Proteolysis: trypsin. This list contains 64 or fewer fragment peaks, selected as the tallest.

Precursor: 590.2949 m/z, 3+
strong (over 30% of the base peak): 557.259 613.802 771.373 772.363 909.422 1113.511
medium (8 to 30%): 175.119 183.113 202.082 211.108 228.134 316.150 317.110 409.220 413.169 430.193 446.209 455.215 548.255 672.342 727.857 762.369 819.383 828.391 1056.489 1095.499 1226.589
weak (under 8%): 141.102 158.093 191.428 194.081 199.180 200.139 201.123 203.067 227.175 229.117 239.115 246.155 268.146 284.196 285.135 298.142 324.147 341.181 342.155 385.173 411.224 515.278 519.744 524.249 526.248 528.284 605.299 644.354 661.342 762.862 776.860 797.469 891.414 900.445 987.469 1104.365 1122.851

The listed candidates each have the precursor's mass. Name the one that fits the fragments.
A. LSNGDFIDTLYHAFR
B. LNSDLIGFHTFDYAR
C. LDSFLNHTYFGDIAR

B fits best.

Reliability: 0.99
Fragment matches:
158.093: y1-NH3
175.119: y1
199.180: int(LI-CO)
200.139: a2
201.123: int(DL-CO)
202.082: int(NS)
203.067: int(SD)
211.108: b2-NH3
227.175: int(LI)
228.134: b2
229.117: int(DL)
239.115: int(HT)
246.155: y2
284.196: int(LIG)
285.135: int(FH)
298.142: b3-NH3
316.150: int(SDL)
317.110: int(NSD)
342.155: int(GFH)
409.220: y3
413.169: b4-NH3
430.193: b4
446.209: y7-H2O 2+
455.215: y7 2+
519.744: y8-H2O 2+
524.249: y4
526.248: b5-NH3
548.255: y9-H2O 2+
557.259: y9 2+
613.802: y10 2+
661.342: y11-H2O 2+
727.857: y12 2+
762.369: b13 2+
762.862: y13-NH3 2+
771.373: y13 2+
772.363: y6
819.383: y14-H2O 2+
828.391: y14 2+
891.414: y7-H2O
909.422: y7
1056.489: y8
1095.499: y9-H2O
1113.511: y9
1226.589: y10